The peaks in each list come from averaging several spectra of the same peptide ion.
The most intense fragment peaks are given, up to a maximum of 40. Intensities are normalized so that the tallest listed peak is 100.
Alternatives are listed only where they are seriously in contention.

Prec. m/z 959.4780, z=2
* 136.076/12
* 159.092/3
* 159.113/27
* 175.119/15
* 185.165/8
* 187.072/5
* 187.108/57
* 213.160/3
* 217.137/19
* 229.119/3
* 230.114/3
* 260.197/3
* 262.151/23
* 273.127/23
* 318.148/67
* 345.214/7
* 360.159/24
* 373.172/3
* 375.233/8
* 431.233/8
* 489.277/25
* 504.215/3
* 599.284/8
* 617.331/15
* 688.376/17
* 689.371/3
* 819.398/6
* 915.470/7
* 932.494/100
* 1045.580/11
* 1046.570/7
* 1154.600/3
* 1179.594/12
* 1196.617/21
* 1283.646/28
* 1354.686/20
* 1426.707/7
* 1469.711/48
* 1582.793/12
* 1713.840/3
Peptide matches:
1. SVMIDASHL[Dioxidation]PFAQNISR	0.99
Formula: C82H132N24O27S
Monoisotopic mass: 1916.9414 Da
Cleavages seen: 10 of 16
Source protein: D-tagatose-1,6-bisphosphate aldolase subunit GatY (gatY, P0C8J6)
Position in protein: 100-116
Order taken from the database: S1-V2, D5-L9, P10-F11
Fragment matches: 175.119 y(1)+ | 262.151 y(2)+ | 375.233 y(3)+ | 489.277 y(4)+ | 617.331 y(5)+ | 688.376 y(6)+ | 932.494 y(8)+ | 187.108 b(2)+ | 318.148 b(3)+ | 431.233 b(4)+ | 915.470 y(8)-NH3+ | 1196.617 y(10)-H2O+ | 1354.686 y(12)-H2O+ | 1469.711 y(13)-H2O+ | 1582.793 y(14)-H2O+ | 1713.840 y(15)-H2O+ | 599.284 b(6)-H2O+ | 159.113 a(2)+ | 187.072 DA internal | 229.119 ID internal | 360.159 MID internal | 689.371 y(6)+ M+1

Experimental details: The sample comes from Escherichia coli. Fragmentation technique: HCD.